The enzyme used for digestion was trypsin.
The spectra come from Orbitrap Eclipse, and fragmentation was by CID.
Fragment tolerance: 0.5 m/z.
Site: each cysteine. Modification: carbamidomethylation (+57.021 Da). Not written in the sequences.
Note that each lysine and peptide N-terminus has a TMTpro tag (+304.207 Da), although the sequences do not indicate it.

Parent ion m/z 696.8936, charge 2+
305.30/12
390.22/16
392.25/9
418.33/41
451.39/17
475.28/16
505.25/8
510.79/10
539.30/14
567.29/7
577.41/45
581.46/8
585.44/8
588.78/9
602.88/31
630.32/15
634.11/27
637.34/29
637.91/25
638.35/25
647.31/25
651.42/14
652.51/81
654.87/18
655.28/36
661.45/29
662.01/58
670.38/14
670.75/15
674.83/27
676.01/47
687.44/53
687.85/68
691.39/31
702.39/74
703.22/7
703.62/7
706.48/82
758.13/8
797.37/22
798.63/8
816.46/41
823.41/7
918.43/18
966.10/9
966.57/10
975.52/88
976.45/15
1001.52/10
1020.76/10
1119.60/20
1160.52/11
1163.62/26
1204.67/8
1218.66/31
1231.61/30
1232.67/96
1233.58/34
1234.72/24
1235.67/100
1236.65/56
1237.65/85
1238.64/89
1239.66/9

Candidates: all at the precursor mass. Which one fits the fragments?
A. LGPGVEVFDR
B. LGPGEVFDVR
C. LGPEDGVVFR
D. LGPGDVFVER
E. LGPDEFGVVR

Candidate E: LGPDEFGVVR.

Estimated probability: 0.99
Marked peaks:
mz,ion
577.41,y5
706.48,y6
918.43,y8
975.52,y9
418.33,b1
475.28,b2
687.44,b4
816.46,b5
1119.60,b8
1218.66,b9
798.63,b5-H2O
390.22,a1
687.85,p-H2O++
976.45,y9 M+1